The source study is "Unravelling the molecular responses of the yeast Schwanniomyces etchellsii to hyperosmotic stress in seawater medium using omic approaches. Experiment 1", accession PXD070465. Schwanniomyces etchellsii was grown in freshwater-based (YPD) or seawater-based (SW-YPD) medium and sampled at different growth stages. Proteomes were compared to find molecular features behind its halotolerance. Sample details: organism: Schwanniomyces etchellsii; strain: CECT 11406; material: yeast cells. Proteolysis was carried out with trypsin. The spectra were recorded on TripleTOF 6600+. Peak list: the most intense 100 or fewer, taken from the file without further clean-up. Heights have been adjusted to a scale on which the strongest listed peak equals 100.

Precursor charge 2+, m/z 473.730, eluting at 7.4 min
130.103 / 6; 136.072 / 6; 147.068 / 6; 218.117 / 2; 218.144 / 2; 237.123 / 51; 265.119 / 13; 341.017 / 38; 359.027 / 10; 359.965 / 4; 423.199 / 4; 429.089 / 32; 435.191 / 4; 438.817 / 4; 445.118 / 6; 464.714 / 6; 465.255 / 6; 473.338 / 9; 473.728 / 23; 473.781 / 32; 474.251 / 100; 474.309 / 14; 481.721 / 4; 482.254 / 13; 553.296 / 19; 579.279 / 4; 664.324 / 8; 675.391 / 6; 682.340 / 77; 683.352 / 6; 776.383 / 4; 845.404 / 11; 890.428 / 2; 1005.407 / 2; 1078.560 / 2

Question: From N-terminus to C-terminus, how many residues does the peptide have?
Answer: Number of residues: 8.

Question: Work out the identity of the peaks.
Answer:
a2	237.12
b2	265.12
y7²⁺	423.20
parent²⁺	473.73
y4	482.25
y5	553.30
y6-H2O	664.32
y6	682.34
y7	845.40

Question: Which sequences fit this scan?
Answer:
1. TYEAYATK [near certain, 99%]

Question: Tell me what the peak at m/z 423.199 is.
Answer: The signal at m/z 423.199 corresponds to y7²⁺, namely the last 7 residues (YEAYATK), charge 2+.